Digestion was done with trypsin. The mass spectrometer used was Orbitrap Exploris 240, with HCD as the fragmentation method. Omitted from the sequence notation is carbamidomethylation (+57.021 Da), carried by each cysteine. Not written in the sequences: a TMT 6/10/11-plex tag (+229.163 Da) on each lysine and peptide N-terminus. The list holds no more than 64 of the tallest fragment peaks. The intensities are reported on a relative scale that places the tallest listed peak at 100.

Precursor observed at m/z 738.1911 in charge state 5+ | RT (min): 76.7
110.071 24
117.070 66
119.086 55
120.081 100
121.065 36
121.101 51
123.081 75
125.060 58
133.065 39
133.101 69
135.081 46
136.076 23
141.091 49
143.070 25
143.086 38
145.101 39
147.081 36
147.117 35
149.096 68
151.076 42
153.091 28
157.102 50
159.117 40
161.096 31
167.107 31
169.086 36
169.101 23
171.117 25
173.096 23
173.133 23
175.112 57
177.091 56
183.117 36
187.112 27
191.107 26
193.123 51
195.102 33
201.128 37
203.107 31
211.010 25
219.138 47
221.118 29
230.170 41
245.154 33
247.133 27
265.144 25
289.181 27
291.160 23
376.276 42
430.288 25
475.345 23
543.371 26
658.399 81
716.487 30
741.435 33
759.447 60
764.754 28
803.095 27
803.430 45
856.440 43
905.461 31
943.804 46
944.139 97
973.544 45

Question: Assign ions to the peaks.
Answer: imm(F) 120.081; y19(3+)+i 944.139; b4 658.399; b5 759.447; y19(3+) 943.804; b7 973.544; y16(3+)+i 803.430; y17(3+) 856.440; y1 376.276; cleaved tag 230.170; b5-H2O 741.435; y18(3+) 905.461; y5 716.487; y15(3+) 764.754; y16(3+) 803.095; b3 543.371; b2 430.288; y2 475.345

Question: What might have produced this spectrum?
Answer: SLLDTVDFCDTWERLEECKDAGLVK
Match confidence: 0.99

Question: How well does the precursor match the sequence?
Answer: theoretical_mz=738.1861; error=+6.8 ppm.

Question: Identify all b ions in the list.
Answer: b2, b3, b4, b5 and b7.

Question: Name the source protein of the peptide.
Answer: Aldo-keto reductase family 1 member C13 (Akr1c13, Q8VC28), residues 137 to 161.